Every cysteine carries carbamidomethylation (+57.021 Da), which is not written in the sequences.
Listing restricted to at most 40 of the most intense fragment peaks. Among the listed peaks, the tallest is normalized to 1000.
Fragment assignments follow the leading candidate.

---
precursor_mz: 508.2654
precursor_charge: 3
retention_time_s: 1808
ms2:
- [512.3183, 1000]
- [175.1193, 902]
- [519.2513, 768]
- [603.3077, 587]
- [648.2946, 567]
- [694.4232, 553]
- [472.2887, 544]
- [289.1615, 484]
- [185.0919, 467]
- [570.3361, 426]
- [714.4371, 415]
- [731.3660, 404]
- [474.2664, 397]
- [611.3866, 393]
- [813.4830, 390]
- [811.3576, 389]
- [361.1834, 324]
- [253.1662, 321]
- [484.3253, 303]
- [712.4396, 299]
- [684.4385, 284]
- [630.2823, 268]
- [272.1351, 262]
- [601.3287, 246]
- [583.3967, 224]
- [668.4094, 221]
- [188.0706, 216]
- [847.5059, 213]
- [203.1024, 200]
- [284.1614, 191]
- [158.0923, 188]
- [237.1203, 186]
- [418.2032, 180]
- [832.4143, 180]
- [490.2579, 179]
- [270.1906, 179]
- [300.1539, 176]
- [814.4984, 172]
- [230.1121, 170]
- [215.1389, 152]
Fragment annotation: 175.1193 -> y1 +R, 289.1615 -> y2 +N, 418.2032 -> y3 +E, 519.2513 -> y4 +T, 648.2946 -> y5 +E, 811.3576 -> y6 +Y, 270.1906 -> b2 +LR, 512.3183 -> b4 +LE, 611.3866 -> b5 +V, 712.4396 -> b6 +T, 158.0923 -> y1-NH3, 272.1351 -> y2-NH3, 630.2823 -> y5-H2O, 253.1662 -> b2-NH3, 694.4232 -> b6-H2O, 484.3253 -> a4, 684.4385 -> a6
Leading candidate: LRLEVTYETENR
Estimated confidence: 0.99
Monoisotopic mass: 1521.7787 Da
Error: -2.9 ppm
Intensity explained: 52%
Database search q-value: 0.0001
From protein: Probable alpha/beta-glucosidase agdC (MMYC01_206961, A0A175VXC6)
Position in protein: 67-78
Neutral mass: 1521.774 Da
Residues the ladder does not order: L1-R2, L3-E4

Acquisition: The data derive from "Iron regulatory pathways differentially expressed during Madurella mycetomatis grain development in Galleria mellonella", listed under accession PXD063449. Derived from Madurella mycetomatis. Protease: trypsin. Which instrument and fragmentation? Q Exactive and HCD.